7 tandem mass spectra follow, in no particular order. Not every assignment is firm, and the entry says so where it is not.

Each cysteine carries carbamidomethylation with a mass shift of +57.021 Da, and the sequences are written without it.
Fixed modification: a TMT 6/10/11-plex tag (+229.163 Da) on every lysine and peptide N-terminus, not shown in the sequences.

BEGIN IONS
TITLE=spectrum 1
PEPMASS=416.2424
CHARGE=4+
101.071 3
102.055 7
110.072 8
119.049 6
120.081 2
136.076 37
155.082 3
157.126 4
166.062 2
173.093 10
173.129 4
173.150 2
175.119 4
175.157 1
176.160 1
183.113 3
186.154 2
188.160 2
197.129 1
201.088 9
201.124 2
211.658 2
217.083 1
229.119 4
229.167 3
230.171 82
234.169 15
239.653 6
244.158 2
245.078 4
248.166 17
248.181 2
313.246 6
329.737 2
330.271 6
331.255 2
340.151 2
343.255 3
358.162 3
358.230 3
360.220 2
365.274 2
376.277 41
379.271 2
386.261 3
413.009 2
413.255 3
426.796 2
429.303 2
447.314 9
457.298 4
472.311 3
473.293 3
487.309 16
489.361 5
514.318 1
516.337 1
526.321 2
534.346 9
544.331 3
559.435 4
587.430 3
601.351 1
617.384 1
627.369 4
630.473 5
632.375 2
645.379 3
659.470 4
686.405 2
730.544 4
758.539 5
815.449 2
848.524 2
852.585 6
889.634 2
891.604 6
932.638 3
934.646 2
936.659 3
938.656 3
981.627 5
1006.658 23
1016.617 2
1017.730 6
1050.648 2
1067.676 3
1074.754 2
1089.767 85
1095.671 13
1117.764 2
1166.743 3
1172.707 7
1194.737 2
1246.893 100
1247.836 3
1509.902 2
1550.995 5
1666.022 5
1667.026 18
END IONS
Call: no peptide assigned

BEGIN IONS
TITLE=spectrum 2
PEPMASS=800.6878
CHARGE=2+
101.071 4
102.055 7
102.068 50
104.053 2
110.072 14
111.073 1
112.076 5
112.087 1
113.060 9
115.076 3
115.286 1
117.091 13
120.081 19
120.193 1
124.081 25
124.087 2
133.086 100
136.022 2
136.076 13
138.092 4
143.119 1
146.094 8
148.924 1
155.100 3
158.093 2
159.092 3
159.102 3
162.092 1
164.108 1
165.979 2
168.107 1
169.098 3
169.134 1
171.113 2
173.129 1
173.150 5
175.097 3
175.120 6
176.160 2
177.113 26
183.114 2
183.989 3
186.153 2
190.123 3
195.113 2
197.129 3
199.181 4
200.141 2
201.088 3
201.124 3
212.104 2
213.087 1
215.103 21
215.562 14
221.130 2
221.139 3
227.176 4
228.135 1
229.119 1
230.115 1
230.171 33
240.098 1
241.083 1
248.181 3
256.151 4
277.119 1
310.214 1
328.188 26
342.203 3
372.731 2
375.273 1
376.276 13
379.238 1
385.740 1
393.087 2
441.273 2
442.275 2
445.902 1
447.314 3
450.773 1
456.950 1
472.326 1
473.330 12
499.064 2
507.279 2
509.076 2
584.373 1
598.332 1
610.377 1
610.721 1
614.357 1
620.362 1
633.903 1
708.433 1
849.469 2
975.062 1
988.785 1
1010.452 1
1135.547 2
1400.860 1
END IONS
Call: unknown

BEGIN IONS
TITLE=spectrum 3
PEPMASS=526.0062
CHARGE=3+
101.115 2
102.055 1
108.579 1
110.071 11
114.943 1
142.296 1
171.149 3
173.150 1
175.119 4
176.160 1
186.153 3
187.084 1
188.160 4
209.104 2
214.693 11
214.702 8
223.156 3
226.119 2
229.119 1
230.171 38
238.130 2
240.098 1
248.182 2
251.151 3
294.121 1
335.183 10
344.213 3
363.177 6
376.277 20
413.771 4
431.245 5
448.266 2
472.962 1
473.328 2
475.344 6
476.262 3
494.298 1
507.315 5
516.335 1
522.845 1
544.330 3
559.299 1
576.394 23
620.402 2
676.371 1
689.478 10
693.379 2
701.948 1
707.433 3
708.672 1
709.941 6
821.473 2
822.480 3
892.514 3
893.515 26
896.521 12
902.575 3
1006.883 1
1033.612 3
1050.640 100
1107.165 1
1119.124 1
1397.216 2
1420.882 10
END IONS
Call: NADKLTVK (high)
Modified residues: only the fixed ones | Calculated mass: 1574.9964 Da
Interpreted peaks:
230.171,tag ion
576.394,y3
376.277,y1
689.478,y4
475.344,y2
344.213,b1

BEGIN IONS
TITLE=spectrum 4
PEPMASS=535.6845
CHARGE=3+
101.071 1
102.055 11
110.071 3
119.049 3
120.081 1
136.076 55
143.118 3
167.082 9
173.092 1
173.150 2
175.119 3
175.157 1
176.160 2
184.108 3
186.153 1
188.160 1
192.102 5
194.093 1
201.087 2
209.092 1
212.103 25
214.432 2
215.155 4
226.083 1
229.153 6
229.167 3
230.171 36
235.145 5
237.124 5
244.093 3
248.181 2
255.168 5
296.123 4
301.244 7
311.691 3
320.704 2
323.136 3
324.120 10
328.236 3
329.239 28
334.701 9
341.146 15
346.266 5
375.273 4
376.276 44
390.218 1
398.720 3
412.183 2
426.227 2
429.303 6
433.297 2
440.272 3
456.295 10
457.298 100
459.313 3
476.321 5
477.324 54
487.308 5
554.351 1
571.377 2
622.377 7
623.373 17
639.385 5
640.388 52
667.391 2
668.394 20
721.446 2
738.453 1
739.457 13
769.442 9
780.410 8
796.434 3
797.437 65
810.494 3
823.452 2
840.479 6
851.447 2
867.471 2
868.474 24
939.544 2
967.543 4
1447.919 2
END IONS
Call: unassigned

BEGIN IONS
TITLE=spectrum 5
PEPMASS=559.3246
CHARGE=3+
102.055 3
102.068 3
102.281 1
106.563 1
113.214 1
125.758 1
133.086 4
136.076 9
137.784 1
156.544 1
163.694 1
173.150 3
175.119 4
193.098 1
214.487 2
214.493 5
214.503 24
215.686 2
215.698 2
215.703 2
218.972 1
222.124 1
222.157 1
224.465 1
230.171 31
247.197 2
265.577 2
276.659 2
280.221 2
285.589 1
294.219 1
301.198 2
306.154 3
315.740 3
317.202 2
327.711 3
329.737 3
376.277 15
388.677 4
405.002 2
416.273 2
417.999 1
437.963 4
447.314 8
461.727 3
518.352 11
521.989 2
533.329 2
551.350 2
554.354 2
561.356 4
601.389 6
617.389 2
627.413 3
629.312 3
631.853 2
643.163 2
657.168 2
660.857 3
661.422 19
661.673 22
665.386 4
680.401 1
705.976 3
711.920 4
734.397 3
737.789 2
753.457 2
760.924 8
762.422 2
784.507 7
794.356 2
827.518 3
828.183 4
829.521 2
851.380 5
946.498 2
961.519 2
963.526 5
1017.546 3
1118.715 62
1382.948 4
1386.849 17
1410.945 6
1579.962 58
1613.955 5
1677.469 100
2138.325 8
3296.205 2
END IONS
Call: no confident match

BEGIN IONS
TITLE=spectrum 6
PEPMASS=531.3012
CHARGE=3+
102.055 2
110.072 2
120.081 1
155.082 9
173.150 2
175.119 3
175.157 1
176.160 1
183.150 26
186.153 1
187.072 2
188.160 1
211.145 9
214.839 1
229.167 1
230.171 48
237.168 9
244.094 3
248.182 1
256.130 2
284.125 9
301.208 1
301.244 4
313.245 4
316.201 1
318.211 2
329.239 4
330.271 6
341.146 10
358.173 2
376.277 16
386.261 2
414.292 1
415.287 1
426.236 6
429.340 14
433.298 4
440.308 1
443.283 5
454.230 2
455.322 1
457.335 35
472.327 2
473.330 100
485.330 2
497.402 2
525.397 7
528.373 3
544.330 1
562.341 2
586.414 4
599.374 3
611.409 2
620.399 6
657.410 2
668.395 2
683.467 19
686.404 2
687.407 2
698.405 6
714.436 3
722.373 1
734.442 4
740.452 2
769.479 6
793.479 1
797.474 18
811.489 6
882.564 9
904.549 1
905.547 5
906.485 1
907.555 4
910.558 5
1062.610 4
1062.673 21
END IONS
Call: no confident match

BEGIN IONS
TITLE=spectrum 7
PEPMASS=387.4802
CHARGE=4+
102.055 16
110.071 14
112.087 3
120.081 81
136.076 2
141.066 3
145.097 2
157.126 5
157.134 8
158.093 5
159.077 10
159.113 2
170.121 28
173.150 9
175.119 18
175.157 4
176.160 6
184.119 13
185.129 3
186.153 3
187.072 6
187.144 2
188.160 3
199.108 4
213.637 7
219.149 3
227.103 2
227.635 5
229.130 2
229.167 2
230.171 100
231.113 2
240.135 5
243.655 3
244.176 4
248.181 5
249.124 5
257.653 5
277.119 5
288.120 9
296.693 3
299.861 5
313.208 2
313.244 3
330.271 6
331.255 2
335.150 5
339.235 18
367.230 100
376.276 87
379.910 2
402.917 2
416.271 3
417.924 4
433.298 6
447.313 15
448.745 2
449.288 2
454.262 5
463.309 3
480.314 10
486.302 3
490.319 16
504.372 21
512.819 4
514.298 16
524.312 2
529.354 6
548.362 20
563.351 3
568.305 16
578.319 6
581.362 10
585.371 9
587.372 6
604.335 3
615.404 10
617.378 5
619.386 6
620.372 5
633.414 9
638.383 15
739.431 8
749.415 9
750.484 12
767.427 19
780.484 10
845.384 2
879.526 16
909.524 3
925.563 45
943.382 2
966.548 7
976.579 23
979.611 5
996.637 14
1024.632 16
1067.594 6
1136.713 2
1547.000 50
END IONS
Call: unidentified

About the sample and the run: The sample originates from Homo sapiens. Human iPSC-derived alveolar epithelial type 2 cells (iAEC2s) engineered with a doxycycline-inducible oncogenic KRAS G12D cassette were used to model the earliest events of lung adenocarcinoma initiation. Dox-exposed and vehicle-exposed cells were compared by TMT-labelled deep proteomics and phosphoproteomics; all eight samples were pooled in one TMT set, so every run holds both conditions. Enzyme used for proteolysis: trypsin. The instrument in this experiment was Q Exactive HF-X. The peak lists were processed by MaxQuant, which moves fragments of known charge to their 1+ m/z.